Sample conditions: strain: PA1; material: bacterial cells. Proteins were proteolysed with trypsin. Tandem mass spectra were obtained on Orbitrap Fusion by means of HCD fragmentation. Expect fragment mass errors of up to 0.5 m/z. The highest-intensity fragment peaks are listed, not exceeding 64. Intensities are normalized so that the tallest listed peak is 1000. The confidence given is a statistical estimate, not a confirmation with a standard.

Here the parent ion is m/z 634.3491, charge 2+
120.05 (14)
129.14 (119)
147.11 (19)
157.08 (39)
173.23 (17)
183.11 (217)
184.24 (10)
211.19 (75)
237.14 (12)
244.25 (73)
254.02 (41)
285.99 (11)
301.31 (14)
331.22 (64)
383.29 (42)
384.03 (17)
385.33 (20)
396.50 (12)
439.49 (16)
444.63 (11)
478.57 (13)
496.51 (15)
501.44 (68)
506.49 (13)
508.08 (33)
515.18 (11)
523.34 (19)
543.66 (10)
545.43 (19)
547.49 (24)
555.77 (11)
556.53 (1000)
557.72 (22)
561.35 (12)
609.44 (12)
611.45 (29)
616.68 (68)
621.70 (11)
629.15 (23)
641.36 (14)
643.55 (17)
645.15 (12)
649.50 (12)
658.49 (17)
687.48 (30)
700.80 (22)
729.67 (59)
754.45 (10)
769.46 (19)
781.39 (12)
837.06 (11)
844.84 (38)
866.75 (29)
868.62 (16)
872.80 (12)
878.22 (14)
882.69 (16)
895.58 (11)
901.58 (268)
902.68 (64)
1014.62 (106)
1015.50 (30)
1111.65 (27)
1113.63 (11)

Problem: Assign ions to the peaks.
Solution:
556.53	y11^2
901.58	y9
129.14	a2 or y1-18
1014.62	y10
244.25	y2
501.44	y5
331.22	y3
902.68	y9+i
729.67	y7
157.08	b2
508.08	y10^2
1015.50	y10+i
1111.65	y11
547.49	y11-18^2

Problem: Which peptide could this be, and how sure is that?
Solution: GVPLGDLDGISPK
Posterior probability: 0.99

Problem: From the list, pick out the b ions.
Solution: b2.

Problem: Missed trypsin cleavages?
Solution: Count: 0.

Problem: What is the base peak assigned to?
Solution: m/z 556.53 = y11^2; the last 11 residues (PLGDLDGISPK), charge 2+.

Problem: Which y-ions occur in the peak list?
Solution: y2, y3, y5, y7, y9, y10 and y11.